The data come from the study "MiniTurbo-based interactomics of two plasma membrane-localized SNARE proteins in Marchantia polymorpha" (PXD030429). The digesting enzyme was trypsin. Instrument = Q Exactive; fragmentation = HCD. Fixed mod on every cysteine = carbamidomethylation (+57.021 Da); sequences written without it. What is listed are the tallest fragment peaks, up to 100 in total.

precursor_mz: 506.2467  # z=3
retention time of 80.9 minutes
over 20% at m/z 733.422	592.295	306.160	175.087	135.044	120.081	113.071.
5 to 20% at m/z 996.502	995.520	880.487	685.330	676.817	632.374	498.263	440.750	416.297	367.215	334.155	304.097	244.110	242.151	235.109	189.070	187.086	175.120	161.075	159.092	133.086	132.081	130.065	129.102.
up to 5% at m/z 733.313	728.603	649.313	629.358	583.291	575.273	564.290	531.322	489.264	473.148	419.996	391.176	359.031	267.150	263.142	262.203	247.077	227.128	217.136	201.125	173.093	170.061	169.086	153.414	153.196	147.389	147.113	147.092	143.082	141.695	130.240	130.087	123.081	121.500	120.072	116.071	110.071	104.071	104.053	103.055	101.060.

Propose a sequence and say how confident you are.
1. FWGMDFTTDKLR	almost certain

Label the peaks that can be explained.
104.053 -> imm M, 120.081 -> imm F, 159.092 -> imm W, 161.075 -> int(GM-CO), 175.120 -> y1, 189.070 -> int(GM), 244.110 -> int(WG), 247.077 -> int(MD), 304.097 -> int(GMD), 306.160 -> a2, 334.155 -> b2, 367.215 -> y6++, 391.176 -> b3, 416.297 -> y3, 440.750 -> y7++, 489.264 -> y8-H2O++, 498.263 -> y8++, 531.322 -> y4, 583.291 -> y10-H2O++, 592.295 -> y10++, 632.374 -> y5, 676.817 -> y11-NH3++, 685.330 -> y11++, 733.422 -> y6, 880.487 -> y7, 995.520 -> y8

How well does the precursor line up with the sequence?
Calculation gives m/z 506.2466, hence an error of +0.2 ppm.

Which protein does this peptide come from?
Small ribosomal subunit protein eS1 (AXG93_4666s1090, A0A176W283), residues 100 to 111 (other genes whose proteins hold it: 1).

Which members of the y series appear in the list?
y1, y3, y4, y5, y6, y7, y8, y10 and y11.

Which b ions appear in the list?
b2 and b3.